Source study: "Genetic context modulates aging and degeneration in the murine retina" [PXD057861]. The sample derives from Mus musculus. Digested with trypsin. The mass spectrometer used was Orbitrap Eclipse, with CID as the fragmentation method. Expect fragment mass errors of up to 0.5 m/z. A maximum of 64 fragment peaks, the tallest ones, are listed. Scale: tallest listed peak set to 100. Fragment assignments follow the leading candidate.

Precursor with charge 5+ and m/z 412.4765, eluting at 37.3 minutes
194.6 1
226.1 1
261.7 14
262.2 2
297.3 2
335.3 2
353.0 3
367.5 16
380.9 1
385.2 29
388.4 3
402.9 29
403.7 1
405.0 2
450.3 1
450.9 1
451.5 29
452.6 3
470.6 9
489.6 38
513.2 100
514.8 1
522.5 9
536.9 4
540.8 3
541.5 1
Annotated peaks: y1 +K(tmtpro) at 451.5 | y2 +A at 522.5 | y2++ at 261.7 | b5+++ at 470.6 | b6+++ +G at 489.6 | b7+++ +A at 513.2 | b8+++ +A at 536.9 | y1 isotope at 452.6
Plausible peptides: {"(tmtpro)-AK(tmtpro)K(tmtpro)PAGAAK(tmtpro)": "95%"}
Error: -0.3 ppm
Bonds covered: 4 of 8